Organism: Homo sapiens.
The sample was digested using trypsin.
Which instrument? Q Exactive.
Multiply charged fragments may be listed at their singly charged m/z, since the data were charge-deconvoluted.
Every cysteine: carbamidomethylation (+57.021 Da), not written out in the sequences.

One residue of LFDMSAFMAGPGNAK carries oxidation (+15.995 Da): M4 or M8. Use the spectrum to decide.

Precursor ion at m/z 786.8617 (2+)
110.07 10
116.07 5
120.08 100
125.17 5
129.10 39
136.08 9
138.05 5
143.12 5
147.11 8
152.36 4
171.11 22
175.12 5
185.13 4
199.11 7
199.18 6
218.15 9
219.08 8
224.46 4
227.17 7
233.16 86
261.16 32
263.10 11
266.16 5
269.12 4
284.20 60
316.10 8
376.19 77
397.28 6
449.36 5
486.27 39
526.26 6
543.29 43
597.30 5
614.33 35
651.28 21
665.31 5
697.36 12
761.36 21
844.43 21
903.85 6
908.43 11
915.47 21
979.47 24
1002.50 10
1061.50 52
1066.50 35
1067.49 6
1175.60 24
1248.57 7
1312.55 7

The modified residue is M8: LFDMSAFM[Oxidation]AGPGNAK. Ion(s) y8 at 761.36, y10 at 979.47 and y11 at 1066.50: match for M8, no match for M4.

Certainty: 99%
Assignments: {"imm. F": 120.08, "y1-H2O": 129.10, "y1": 147.11, "y2": 218.15, "int(MS)": 219.08, "a2": 233.16, "b2": 261.16, "int(FD)": 263.10, "int(PGN)": 269.12, "b3": 376.19, "y5": 486.27, "y6-NH3": 526.26, "y6": 543.29, "y7-NH3": 597.30, "y7": 614.33, "b6": 665.31, "y8-CH4SO": 697.36, "y8": 761.36, "y9-CH4SO": 844.43, "y9": 908.43, "y10-CH4SO": 915.47, "y10": 979.47, "y11-CH4SO": 1002.50, "y11": 1066.50, "y13-CH4SO": 1248.57, "y13": 1312.55}